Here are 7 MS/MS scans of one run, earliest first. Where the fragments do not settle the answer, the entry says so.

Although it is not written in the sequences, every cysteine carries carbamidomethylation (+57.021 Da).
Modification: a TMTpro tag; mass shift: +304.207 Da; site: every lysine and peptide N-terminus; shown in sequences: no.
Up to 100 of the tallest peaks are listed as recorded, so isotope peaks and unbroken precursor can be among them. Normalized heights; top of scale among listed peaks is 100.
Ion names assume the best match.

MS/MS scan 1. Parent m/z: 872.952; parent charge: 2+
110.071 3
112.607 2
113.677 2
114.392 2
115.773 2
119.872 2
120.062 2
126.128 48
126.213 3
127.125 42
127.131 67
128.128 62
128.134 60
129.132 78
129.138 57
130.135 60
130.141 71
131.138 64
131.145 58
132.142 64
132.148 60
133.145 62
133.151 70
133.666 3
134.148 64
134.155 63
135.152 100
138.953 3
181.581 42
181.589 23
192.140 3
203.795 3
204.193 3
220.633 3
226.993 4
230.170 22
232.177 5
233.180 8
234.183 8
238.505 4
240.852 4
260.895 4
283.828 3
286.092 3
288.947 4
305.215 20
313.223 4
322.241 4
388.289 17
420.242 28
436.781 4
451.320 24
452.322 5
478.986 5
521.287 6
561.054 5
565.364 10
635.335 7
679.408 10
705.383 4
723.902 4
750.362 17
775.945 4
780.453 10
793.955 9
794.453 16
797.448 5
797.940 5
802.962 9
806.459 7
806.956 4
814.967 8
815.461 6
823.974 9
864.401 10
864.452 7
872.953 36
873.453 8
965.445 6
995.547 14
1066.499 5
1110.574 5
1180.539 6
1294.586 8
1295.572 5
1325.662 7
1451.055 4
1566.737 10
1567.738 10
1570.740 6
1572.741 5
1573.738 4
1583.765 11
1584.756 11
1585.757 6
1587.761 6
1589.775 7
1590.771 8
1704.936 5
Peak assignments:
451.320: y1 +K
565.364: y2 +N
679.408: y3 +N
780.453: y4 +T
995.547: y6 +NT
1110.574: y7 +D
1325.662: y9 +TN
420.242: b1 +D
521.287: b2 +T
635.335: b3 +N
750.362: b4 +D
864.401: b5 +N
965.445: b6 +T
1066.499: b7 +T
1180.539: b8 +N
1294.586: b9 +N
872.953: prec^2
305.215: tag ion
126.128: reporter
127.125: reporter
127.131: reporter
128.128: reporter
128.134: reporter
129.132: reporter
129.138: reporter
130.135: reporter
130.141: reporter
131.138: reporter
131.145: reporter
132.142: reporter
132.148: reporter
133.145: reporter
133.151: reporter
134.148: reporter
134.155: reporter
135.152: reporter
452.322: y1 isotope
873.453: prec^2 isotope
Interpretation: DTNDNTTNNK
Estimated probability: 99%
Runners-up: nothing close
Formula: C58[13C]14H119N17[15N]4O28
Stretches of unproven order: none

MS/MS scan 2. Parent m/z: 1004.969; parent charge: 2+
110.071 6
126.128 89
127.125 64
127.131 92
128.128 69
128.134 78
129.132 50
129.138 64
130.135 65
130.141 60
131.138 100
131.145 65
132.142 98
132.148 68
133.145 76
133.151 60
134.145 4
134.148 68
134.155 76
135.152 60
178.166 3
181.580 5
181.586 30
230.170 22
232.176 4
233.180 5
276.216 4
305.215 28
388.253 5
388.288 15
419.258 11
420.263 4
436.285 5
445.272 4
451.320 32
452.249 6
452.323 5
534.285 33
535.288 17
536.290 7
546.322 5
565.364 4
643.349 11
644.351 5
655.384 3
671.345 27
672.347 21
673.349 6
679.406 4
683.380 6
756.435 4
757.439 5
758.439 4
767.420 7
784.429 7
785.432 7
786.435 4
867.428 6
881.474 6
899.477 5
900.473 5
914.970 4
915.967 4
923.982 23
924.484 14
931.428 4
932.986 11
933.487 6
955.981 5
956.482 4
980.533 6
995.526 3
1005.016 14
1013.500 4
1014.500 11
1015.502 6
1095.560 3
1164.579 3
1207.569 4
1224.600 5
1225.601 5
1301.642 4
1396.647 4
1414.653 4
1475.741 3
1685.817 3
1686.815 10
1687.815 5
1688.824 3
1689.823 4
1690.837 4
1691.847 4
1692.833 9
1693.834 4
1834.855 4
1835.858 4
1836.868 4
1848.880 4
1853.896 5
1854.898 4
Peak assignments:
451.320: y1 +K
767.420: y4 +SND
980.533: y6 +VN
1095.560: y7 +D
452.249: b1 +M[Oxidation]
1164.579: y8-98
1301.642: y9-98
445.272: b2-64
546.322: b3-64
683.380: b4-64
931.428: b6-98
955.981: prec-98^2
110.071: Imm-H
305.215: tag ion
126.128: reporter
127.125: reporter
127.131: reporter
128.128: reporter
128.134: reporter
129.132: reporter
129.138: reporter
130.135: reporter
130.141: reporter
131.138: reporter
131.145: reporter
132.142: reporter
132.148: reporter
133.145: reporter
133.151: reporter
134.145: reporter
134.148: reporter
134.155: reporter
135.152: reporter
452.323: y1 isotope
956.482: prec-98^2 isotope
Interpretation: M[Oxidation]GTHS[Phospho]DVNSNDK
Estimated probability: 99%
Runners-up: nothing close
Formula: C66[13C]14H132N19[15N]4O32PS
Stretches of unproven order: G2-S5, V7-N8, S9-D11
Likely co-fragmented peptide: NDHINDNSNNNK, 2+, precursor 1004.01. Ions: b2 534.285, y2 565.364, b3 671.345, y3 679.406, b4 784.429, b6 1013.500

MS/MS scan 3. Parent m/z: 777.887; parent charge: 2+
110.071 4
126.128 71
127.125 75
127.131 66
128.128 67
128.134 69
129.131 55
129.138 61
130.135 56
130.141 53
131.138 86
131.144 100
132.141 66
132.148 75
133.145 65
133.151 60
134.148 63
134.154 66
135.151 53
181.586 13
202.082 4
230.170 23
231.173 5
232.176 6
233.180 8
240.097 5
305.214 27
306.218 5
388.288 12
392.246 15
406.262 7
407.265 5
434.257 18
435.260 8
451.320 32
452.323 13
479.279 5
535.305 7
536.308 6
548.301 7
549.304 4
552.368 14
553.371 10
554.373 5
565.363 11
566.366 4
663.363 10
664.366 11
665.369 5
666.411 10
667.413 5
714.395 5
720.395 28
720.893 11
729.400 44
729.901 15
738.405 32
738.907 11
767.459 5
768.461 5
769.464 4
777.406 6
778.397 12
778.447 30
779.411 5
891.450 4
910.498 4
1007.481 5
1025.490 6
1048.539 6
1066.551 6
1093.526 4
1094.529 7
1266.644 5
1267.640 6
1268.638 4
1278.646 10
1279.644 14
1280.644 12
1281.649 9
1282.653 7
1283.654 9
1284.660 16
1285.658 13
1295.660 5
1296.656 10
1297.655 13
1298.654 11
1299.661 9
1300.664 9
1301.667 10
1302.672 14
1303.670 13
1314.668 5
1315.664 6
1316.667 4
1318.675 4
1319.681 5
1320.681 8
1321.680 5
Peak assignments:
451.320: y1 +K
565.363: y2 +N
666.411: y3 +T
392.246: b1 +S
479.279: b2 +S
548.301: b3-98
305.214: tag ion
126.128: reporter
127.125: reporter
127.131: reporter
128.128: reporter
128.134: reporter
129.131: reporter
129.138: reporter
130.135: reporter
130.141: reporter
131.138: reporter
131.144: reporter
132.141: reporter
132.148: reporter
133.145: reporter
133.151: reporter
134.148: reporter
134.154: reporter
135.151: reporter
306.218: tag ion isotope
452.323: y1 isotope
549.304: b3-98 isotope
566.366: y2 isotope
667.413: y3 isotope
Interpretation: SSS[Phospho]NETNK
Estimated probability: 85%
Runners-up: none of these (15%)
Formula: C48[13C]14H106N13[15N]4O26P
Stretches of unproven order: S3-E5
Likely co-fragmented peptide: ETQNNSNVQQDSQTK, 3+, precursor 777.07. Ions: b2 535.305, y2 552.368, b3 663.363, y4 767.459, b4 777.406, b5 891.450

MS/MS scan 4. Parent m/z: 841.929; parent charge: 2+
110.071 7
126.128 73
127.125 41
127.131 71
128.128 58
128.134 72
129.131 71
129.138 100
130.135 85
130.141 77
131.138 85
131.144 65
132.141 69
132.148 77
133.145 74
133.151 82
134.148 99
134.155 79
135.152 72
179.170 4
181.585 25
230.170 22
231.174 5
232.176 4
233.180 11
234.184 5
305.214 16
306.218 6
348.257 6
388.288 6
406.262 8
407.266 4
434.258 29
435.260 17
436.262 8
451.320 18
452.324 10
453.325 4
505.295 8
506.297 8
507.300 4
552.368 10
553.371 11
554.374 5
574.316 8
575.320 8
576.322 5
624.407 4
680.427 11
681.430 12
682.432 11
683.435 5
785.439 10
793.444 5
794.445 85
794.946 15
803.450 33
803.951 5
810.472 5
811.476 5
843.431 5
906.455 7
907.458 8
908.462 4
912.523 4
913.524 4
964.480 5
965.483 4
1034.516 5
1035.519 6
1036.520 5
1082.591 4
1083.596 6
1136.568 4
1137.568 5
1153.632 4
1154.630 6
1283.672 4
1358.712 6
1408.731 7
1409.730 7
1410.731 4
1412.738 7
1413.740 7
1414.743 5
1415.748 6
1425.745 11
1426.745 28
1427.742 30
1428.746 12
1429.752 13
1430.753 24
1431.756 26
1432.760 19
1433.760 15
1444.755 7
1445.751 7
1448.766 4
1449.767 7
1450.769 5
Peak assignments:
451.320: y1 +K
552.368: y2 +T
680.427: y4 +GA
434.258: b1 +E
505.295: b2 +A
574.316: b3-98
406.262: a1
305.214: tag ion
126.128: reporter
127.125: reporter
127.131: reporter
128.128: reporter
128.134: reporter
129.131: reporter
129.138: reporter
130.135: reporter
130.141: reporter
131.138: reporter
131.144: reporter
132.141: reporter
132.148: reporter
133.145: reporter
133.151: reporter
134.148: reporter
134.155: reporter
135.152: reporter
306.218: tag ion isotope
407.266: a1 isotope
435.260: b1 isotope
436.262: b1 2nd isotope
452.324: y1 isotope
453.325: y1 2nd isotope
Interpretation: EAS[Phospho]TTEGATK
Estimated probability: 75%
Runners-up: EAST[Phospho]TEGATK (10%); EASTT[Phospho]EGATK (5%)

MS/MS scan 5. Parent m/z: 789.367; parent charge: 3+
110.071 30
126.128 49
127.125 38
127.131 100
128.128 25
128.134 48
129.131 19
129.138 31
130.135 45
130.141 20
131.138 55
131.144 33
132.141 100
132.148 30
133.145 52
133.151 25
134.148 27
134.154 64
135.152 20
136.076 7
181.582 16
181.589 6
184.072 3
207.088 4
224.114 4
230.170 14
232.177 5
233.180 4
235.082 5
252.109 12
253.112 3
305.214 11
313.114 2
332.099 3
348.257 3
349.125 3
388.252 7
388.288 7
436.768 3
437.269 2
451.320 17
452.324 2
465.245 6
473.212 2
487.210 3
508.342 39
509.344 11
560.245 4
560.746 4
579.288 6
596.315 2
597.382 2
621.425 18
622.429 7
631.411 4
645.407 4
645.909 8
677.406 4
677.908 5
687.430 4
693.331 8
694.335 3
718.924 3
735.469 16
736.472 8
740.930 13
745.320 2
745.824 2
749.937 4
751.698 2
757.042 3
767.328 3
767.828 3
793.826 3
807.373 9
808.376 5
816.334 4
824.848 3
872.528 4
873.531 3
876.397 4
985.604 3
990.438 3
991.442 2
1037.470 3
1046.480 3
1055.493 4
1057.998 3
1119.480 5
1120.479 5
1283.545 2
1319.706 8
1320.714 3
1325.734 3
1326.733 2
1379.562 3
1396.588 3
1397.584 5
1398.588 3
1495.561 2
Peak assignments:
451.320: y1 +K
508.342: y2 +G
621.425: y3 +I
735.469: y4 +N
872.528: y5 +H
436.768: y5^2
465.245: b1 +C
579.288: b2 +N
693.331: b3 +N
807.373: b4 +N
876.397: b5-98
990.438: b6-98
1119.480: b7-98
1396.588: b9-98
767.328: b10-98^2
110.071: Imm-H
136.076: Imm-Y
305.214: tag ion
126.128: reporter
127.125: reporter
127.131: reporter
128.128: reporter
128.134: reporter
129.131: reporter
129.138: reporter
130.135: reporter
130.141: reporter
131.138: reporter
131.144: reporter
132.141: reporter
132.148: reporter
133.145: reporter
133.151: reporter
134.148: reporter
134.154: reporter
135.152: reporter
437.269: y5^2 isotope
452.324: y1 isotope
509.344: y2 isotope
622.429: y3 isotope
694.335: b3 isotope
736.472: y4 isotope
767.828: b10-98^2 isotope
808.376: b4 isotope
873.531: y5 isotope
991.442: b6-98 isotope
1120.479: b7-98 isotope
1397.584: b9-98 isotope
1398.588: b9-98 2nd isotope
Interpretation: CNNNS[Phospho]NEYNHNIGK
Estimated probability: 99%
Runners-up: nothing close
Formula: C82[13C]14H151N26[15N]4O35PS
Stretches of unproven order: S5-N9

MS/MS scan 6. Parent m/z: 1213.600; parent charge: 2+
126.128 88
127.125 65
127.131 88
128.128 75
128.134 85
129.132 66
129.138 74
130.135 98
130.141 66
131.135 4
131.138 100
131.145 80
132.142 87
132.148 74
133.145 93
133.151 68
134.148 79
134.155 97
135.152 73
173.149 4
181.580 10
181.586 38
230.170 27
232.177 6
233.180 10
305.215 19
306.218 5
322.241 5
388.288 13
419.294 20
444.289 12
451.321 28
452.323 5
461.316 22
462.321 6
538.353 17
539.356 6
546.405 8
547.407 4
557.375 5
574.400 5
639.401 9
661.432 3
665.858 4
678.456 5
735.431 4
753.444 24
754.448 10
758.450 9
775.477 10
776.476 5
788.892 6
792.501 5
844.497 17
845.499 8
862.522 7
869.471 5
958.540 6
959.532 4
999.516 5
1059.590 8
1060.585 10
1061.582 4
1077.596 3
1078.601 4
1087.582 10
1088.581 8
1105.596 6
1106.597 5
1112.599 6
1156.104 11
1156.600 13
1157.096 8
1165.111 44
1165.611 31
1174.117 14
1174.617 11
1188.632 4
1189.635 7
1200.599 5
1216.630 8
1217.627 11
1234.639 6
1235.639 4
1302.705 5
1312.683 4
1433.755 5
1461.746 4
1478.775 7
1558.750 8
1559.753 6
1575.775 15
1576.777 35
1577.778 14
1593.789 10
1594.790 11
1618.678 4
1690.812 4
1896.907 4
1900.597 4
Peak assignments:
451.321: y1 +K
538.353: y2 +S
639.401: y3 +T
753.444: y4 +N
999.516: y6 +MD
1112.599: y7 +L
461.316: b1 +R
574.400: b2 +L
661.432: b3 +S
775.477: b4 +N
735.431: y4-18
557.375: b2-17
758.450: b4-17
844.497: b5-98
958.540: b6-98
1087.582: b7-98
1216.630: b8-98
1575.775: b11-98
546.405: a2
305.215: tag ion
126.128: reporter
127.125: reporter
127.131: reporter
128.128: reporter
128.134: reporter
129.132: reporter
129.138: reporter
130.135: reporter
130.141: reporter
131.135: reporter
131.138: reporter
131.145: reporter
132.142: reporter
132.148: reporter
133.145: reporter
133.151: reporter
134.148: reporter
134.155: reporter
135.152: reporter
306.218: tag ion isotope
452.323: y1 isotope
462.321: b1 isotope
539.356: y2 isotope
547.407: a2 isotope
754.448: y4 isotope
776.476: b4 isotope
845.499: b5-98 isotope
1088.581: b7-98 isotope
1217.627: b8-98 isotope
Interpretation: RLSNS[Phospho]NEELMDNTSK
Estimated probability: 99%
Runners-up: nothing close
Formula: C84[13C]14H167N24[15N]4O38PS
Stretches of unproven order: S5-E8, M10-D11

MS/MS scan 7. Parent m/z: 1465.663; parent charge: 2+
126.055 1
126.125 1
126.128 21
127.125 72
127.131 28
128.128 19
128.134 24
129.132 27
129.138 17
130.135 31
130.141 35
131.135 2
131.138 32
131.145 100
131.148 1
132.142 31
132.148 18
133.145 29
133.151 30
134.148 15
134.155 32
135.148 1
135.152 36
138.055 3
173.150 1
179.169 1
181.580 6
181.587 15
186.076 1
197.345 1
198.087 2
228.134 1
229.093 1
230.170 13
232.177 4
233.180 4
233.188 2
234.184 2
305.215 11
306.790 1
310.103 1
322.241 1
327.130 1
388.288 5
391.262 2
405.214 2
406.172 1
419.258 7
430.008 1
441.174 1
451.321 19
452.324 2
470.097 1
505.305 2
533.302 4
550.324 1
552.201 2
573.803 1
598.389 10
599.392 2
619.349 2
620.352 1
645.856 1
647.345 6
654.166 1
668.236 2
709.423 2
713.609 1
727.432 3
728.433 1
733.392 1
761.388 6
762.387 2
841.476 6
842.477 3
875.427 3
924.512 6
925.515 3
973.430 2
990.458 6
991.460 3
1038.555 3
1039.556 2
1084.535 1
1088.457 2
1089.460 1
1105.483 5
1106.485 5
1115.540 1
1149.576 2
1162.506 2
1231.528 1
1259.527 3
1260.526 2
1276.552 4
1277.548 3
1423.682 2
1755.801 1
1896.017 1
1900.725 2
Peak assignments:
451.321: y1 +K
598.389: y2 +F
727.432: y3 +E
841.476: y4 +N
419.258: b1 +N
533.302: b2 +N
647.345: b3 +N
761.388: b4 +N
875.427: b5 +N
990.458: b6 +D
1105.483: b7 +D
1162.506: b8 +G
1276.552: b9 +N
709.423: y3-18
924.512: y5-98
1038.555: y6-98
973.430: b6-17
1088.457: b7-17
1259.527: b9-17
391.262: a1
505.305: a2
619.349: a3
733.392: a4
228.134: int. NI
229.093: int. NN
406.172: int. NYQ
305.215: tag ion
126.125: reporter
126.128: reporter
127.125: reporter
127.131: reporter
128.128: reporter
128.134: reporter
129.132: reporter
129.138: reporter
130.135: reporter
130.141: reporter
131.135: reporter
131.138: reporter
131.145: reporter
131.148: reporter
132.142: reporter
132.148: reporter
133.145: reporter
133.151: reporter
134.148: reporter
134.155: reporter
135.148: reporter
135.152: reporter
452.324: y1 isotope
599.392: y2 isotope
620.352: a3 isotope
728.433: y3 isotope
762.387: b4 isotope
842.477: y4 isotope
925.515: y5-98 isotope
991.460: b6 isotope
1039.556: y6-98 isotope
1089.460: b7-17 isotope
1106.485: b7 isotope
1260.526: b9-17 isotope
1277.548: b9 isotope
Interpretation: NNNNNDDGNINYQNT[Phospho]NEFK
Estimated probability: 99%
Runners-up: nothing close
Formula: C106[13C]14H183N32[15N]4O47P
Stretches of unproven order: I10-T15

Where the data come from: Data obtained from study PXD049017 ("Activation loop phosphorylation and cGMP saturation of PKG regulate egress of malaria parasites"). The sample comes from Plasmodium falciparum 3D7. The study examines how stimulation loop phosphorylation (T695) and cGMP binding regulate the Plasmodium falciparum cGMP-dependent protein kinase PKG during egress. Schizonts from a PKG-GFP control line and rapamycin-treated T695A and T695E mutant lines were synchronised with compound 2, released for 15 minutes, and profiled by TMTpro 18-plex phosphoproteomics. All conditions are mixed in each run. The sample: strain: 3D7; material: schizonts; treatment: compound 2 for 2 h then washout for 15 min; extract: phosphopeptides (SMOAC TiO2 and Fe-NTA), high pH reversed-phase fraction; tmt mix: PKG-GFP control, pkg T695A and pkg T695E lines (rapamycin treated), 3 biological x 2 technical replicates; fraction: 4. Digestion protease: trypsin. Instrument and fragmentation method: Orbitrap Eclipse, HCD.